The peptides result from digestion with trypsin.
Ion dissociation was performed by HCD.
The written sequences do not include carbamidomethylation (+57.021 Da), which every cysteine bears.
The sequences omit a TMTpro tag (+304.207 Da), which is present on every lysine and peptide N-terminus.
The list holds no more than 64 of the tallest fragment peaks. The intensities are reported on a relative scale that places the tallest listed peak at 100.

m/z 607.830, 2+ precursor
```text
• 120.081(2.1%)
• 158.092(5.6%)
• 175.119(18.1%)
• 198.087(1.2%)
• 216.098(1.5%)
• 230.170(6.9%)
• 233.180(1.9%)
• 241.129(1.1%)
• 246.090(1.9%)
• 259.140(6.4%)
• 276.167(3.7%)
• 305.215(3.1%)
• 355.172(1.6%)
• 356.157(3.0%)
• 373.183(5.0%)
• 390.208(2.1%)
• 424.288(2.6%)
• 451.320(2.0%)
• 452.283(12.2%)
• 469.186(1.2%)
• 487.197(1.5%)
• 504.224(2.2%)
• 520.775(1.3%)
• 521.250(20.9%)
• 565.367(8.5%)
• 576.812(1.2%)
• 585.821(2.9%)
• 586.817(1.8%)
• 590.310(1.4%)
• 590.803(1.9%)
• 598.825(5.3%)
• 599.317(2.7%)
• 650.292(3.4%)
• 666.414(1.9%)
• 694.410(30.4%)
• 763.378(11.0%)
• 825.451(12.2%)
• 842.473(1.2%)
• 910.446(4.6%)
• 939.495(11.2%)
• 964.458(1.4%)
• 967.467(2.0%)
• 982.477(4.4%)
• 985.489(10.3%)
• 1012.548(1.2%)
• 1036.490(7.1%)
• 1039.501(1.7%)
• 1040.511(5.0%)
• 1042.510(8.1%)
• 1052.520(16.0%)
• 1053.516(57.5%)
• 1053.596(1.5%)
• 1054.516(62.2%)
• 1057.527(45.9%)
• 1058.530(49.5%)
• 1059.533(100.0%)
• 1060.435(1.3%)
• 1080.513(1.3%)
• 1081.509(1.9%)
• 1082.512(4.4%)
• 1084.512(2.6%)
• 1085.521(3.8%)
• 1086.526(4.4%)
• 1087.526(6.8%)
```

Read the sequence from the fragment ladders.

Precursor m/z 607.830 at 2+ works out to 1213.645 Da neutral mass.

y series, read from the C-terminus, beginning at water plus a proton (19.018):
y1 175.119: +156.101 = R
y2 276.167: +101.048 = T
y3 390.208: +114.041 = N
y4 521.250: +131.042 = M
y5 650.292: +129.042 = E
y6 763.378: +113.086 = L/I
The gap from the last y ion to the whole peptide (MH+) is 451.27, which corresponds to F with the terminal +304.21

The b series is read from the N-terminus and starts from a proton (1.007):
b1 452.283: +451.276 = F with the terminal +304.21
b2 565.367: +113.084 = L/I
b3 694.410: +129.043 = E
b4 825.451: +131.041 = M
b5 939.495: +114.044 = N
Last b ion to MH+ minus water: 257.15 = a gap (could be R + T, in either order)

Assigned peptide FLEMNTR, theoretical mass 1213.645 Da. The masses do not tell L from I, so that choice is not read from the ladders.

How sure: firm
Fragment assignments:
  175.119 y_1
  276.167 y_2
  390.208 y_3
  521.250 y_4
  650.292 y_5
  763.378 y_6
  452.283 b_1
  565.367 b_2
  694.410 b_3
  825.451 b_4
  939.495 b_5
  158.092 y_1-NH3
  259.140 y_2-NH3
  373.183 y_3-NH3
  504.224 y_4-NH3
  424.288 a_1
  666.414 a_3
  598.825 parent-H2O²⁺
  599.317 parent-NH3²⁺
  120.081 imm. F
  305.215 cleaved tag